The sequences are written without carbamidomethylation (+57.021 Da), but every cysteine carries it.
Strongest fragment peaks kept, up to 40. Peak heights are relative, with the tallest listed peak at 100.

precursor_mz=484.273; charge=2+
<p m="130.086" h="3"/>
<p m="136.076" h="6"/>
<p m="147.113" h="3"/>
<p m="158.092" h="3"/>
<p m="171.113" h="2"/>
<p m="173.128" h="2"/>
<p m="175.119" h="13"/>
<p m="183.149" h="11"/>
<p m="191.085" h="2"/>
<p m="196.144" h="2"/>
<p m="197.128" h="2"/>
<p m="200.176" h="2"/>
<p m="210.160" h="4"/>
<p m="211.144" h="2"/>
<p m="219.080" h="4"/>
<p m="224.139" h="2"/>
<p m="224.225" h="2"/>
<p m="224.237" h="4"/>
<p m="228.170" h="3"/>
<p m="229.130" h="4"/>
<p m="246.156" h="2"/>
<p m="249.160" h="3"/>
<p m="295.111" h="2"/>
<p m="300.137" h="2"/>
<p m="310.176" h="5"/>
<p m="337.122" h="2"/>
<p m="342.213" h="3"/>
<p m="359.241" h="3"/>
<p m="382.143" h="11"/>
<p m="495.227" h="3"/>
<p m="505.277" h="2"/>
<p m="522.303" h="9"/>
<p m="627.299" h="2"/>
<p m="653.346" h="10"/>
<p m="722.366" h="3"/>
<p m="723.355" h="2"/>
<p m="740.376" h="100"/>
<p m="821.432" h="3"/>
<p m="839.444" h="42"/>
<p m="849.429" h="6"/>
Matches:
* KVSMYIAR | 99%
Modified residues: none; Monoisotopic mass: 966.5321 Da; Intensity explained: 82%; Cleavages seen: 7 of 7
Ion assignments: 136.076 imm(Y), 158.092 y1-NH3, 175.119 y1, 191.085 int(SM-CO), 200.176 a2, 210.160 b2-H2O, 211.144 b2-NH3, 219.080 int(SM), 228.170 b2, 229.130 y2-NH3, 246.156 y2, 295.111 int(MY), 342.213 y3-NH3, 359.241 y3, 382.143 int(SMY), 495.227 int(SMYI), 505.277 y4-NH3, 522.303 y4, 653.346 y5, 722.366 y6-H2O, 723.355 y6-NH3, 740.376 y6, 821.432 y7-H2O, 839.444 y7

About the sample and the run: The sample originates from Cajanus cajan. Conditions of this sample: material: leaf. The protease used was trypsin. Spectra from Q Exactive HF.